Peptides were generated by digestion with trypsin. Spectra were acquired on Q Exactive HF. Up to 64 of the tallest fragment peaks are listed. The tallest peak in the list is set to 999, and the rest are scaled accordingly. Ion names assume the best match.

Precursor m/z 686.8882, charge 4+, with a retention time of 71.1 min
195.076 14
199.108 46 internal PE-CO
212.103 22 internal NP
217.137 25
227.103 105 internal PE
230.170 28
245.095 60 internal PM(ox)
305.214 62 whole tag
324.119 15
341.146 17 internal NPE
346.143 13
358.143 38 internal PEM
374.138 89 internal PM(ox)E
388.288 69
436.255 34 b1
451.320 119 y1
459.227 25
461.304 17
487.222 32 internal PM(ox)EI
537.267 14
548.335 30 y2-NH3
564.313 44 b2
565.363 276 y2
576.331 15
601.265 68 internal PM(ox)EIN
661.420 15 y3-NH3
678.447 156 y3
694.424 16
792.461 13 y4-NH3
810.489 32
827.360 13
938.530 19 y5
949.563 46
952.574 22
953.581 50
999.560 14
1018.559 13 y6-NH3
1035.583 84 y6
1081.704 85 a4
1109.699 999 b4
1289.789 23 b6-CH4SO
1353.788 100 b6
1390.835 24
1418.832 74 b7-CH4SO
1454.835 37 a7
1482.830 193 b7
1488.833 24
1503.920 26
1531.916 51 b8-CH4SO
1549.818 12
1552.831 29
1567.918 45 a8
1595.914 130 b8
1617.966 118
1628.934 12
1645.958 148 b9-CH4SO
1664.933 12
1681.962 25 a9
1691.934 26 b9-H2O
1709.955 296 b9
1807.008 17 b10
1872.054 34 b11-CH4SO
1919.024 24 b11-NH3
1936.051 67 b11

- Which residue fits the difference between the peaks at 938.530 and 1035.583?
  Measured gap 97.053 versus residue mass 97.053: a match to proline (P).

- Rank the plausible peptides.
  (tmtpro)-MQLK(tmtpro)PM(ox)EINPEMLNK(tmtpro) - confident

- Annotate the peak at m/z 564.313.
  The peak at m/z 564.313 is b2: the first 2 residues (MQ), charge 1+.